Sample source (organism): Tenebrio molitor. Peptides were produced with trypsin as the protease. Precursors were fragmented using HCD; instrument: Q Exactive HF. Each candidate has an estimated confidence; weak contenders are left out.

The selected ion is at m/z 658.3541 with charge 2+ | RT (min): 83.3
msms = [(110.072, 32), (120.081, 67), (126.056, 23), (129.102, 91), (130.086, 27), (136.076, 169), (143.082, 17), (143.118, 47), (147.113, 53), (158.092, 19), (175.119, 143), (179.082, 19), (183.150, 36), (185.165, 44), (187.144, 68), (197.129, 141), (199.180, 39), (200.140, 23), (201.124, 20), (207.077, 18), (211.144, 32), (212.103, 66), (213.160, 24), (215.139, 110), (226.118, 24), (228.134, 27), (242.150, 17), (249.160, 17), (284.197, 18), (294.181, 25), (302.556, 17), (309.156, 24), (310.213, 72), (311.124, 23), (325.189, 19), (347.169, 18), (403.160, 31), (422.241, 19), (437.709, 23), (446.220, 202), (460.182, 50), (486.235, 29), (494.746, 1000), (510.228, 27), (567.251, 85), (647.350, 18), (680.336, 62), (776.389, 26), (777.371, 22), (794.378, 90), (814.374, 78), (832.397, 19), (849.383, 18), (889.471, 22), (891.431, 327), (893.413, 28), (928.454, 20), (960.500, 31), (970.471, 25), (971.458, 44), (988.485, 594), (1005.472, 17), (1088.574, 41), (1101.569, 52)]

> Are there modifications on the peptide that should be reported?
No reportable modification.

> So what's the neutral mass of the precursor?
With 1.00728 as the proton mass, (m/z − 1.00728) × 2 = 1314.694 Da.

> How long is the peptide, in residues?
Number of residues: 12.

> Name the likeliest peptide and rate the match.
LTIPPNLGYGDR
Conf.: 0.99
Next best: none

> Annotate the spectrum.
imm Y: 136.076
y1-NH3: 158.092
y1: 175.119
int IP-CO: 183.150
a2: 187.144
b2-H2O: 197.129
int NL-CO: 200.140
int IP: 211.144
int PN: 212.103
b2: 215.139
int NL: 228.134
int PPN: 309.156
b3-H2O: 310.213
int PNL: 325.189
y3: 347.169
int IPPN: 422.241
y8-NH3²⁺: 437.709
y8²⁺: 446.220
y9-NH3²⁺: 486.235
y9²⁺: 494.746
y4: 510.228
y5: 567.251
y6: 680.336
y7: 794.378
y8: 891.431
y9-H2O: 970.471
y9-NH3: 971.458
y9: 988.485
y10: 1101.569